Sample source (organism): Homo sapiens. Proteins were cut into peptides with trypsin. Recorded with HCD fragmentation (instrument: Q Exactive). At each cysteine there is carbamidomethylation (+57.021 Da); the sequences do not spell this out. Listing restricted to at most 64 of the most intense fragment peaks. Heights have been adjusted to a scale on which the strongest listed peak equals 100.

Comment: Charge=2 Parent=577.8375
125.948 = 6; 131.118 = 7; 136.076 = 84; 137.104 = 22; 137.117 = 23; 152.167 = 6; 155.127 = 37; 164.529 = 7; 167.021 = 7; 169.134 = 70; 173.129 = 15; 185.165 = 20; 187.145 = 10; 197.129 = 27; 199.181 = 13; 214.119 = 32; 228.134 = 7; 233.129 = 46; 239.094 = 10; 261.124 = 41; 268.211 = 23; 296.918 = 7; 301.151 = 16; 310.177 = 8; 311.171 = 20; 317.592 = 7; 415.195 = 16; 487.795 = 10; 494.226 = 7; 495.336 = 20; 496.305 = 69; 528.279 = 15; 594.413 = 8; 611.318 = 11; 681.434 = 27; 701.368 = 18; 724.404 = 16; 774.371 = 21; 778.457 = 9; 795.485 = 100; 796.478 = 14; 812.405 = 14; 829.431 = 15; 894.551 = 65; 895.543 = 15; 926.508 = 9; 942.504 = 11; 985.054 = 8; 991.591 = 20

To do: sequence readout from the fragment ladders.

The precursor is at m/z 577.8375, its charge is 2+, and its neutral mass is 1153.660 Da.

Reading the y ions from the C-terminus, with water plus a proton (19.018) as the start:
y1 155.127: +136.109 = K(+8.01)
y2 268.211: +113.084 = L/I
y4 495.336: +227.125 = a gap, perhaps A + R, or L/I + N, or Q + V
y5 594.413: +99.077 = V
y6 681.434: +87.021 = S
y7 795.485: +114.051 = N
y8 894.551: +99.066 = V
y9 991.591: +97.040 = P
Whole peptide (MH+) minus the last y ion: 163.08 = Y

The b series is read from the N-terminus and starts from a proton (1.007):
b2 261.124: +260.117 = a gap, perhaps L/I + M(+15.99), or P + Y
b? 774.371: +513.247 = a gap, not read here
MH+ minus water minus the last b ion: 362.29 = a gap, not read here

Given the precursor mass, the b ion at 774.371 and the y ion at 495.336 break bonds that are 114.03 apart: N
Given the precursor mass, the b ion at 774.371 and the y ion at 268.211 break bonds that are 113.09 apart: L/I

Match: YPVNSVNILK(+8.01), calculated mass 1153.659 Da. The ladders do not distinguish L from I.

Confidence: 99%
Peak labels: 136.076 -> Imm-Y, 137.117 -> y1-H2O, 155.127 -> y1, 169.134 -> int PV-CO, 197.129 -> int PV, 214.119 -> int VN, 228.134 -> int NI, 233.129 -> a2, 261.124 -> b2, 268.211 -> y2, 301.151 -> int VNS, 311.171 -> int PVN, 415.195 -> int NSVN, 487.795 -> y9-NH3++, 495.336 -> y4, 496.305 -> y9++, 594.413 -> y5, 611.318 -> int PVNSVN, 681.434 -> y6, 774.371 -> b7, 778.457 -> y7-NH3, 795.485 -> y7, 894.551 -> y8, 991.591 -> y9